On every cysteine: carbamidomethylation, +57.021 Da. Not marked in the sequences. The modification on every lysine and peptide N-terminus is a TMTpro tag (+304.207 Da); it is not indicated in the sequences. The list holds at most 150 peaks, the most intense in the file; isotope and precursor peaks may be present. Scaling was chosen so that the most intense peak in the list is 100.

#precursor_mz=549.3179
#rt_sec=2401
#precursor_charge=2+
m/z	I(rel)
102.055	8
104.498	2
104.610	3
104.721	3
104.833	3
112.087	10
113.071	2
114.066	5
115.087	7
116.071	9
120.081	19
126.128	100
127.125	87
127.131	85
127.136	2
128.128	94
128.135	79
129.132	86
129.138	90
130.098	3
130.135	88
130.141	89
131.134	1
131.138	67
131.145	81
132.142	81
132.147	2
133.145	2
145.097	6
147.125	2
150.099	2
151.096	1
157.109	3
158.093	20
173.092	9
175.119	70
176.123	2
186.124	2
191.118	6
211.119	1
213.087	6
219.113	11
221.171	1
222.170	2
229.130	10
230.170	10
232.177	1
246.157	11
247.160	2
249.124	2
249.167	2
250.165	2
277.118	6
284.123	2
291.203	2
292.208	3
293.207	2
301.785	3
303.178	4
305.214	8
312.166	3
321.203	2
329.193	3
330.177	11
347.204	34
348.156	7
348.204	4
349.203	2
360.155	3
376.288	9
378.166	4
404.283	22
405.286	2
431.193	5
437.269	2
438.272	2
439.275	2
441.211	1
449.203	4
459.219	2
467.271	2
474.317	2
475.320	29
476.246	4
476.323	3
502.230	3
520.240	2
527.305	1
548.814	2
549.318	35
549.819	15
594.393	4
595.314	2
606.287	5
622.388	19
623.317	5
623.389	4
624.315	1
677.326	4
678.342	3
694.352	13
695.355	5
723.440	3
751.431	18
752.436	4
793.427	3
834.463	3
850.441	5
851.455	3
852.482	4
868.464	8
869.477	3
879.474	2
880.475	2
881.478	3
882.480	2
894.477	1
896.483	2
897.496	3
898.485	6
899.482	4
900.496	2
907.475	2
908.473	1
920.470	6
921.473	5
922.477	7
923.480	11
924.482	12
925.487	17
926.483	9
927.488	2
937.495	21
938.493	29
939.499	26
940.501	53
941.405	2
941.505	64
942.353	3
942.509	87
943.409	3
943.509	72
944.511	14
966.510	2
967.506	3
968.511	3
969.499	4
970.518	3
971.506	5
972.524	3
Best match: VAFETAR
P(correct): 0.99
Chemical formula: C43[13C]7H81N11[15N]2O14 | Monoisotopic mass: 1096.6201 Da | Precursor mass error: +1.0 ppm | Explained intensity: 69% | Precursor neutral mass: 1096.621 Da | Order not shown by the fragments: none
Fragment assignments: {"102.055": "E immonium", "112.087": "R-NH3 immonium", "120.081": "F immonium", "126.128": "reporter", "127.125": "reporter", "127.131": "reporter", "127.136": "reporter", "128.128": "reporter", "128.135": "reporter", "129.132": "reporter", "129.138": "reporter", "130.135": "reporter", "130.141": "reporter", "131.134": "reporter", "131.138": "reporter", "131.145": "reporter", "132.142": "reporter", "132.147": "reporter", "133.145": "reporter", "157.109": "y1-H2O+", "158.093": "y1-NH3+", "175.119": "y1+", "176.123": "y1+ M+1", "229.130": "y2-NH3+", "246.157": "y2+", "247.160": "y2+ M+1", "305.214": "cleaved tag", "329.193": "y3-H2O+", "330.177": "y3-NH3+", "347.204": "y3+", "348.156": "internal AFE", "348.204": "y3+ M+1", "360.155": "internal FET-H2O", "376.288": "a1+", "378.166": "internal FET", "404.283": "b1+", "405.286": "b1+ M+1", "449.203": "internal AFET", "459.219": "y4-NH3+", "475.320": "b2+", "476.246": "y4+", "476.323": "b2+ M+1", "549.318": "parent++", "549.819": "parent++ M+1", "594.393": "a3+", "606.287": "y5-NH3+", "622.388": "b3+", "623.317": "y5+", "623.389": "b3+ M+1", "624.315": "y5+ M+1", "677.326": "y6-NH3+", "694.352": "y6+", "695.355": "y6+ M+1", "723.440": "a4+", "751.431": "b4+", "752.436": "b4+ M+1", "834.463": "b5-H2O+", "852.482": "b5+"}

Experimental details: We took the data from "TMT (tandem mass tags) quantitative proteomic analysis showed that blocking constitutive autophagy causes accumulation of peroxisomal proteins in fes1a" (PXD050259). Species sampled: Arabidopsis thaliana. The study asks how autophagy contributes to acquired thermotolerance in Arabidopsis lacking the HSP70 co-chaperone FES1a. atg7 and atg7 fes1a seedlings were heat-acclimated, exposed to lethal heat stress and allowed to recover for 24 h, with unstressed seedlings as controls, in three biological replicates. Proteomes were compared by TMT quantitative proteomics. Nine-day-old seedlings were lysed in SDT buffer, digested with trypsin by FASP, and 100 µg peptides per sample were TMT-labelled. The pooled peptides were fractionated and analysed by LC-MS/MS on a Q Exactive HF. The sample: material: seedlings; medium: MS solid medium. The digesting enzyme was trypsin. Acquisition details: instrument Q Exactive HF, fragmentation HCD.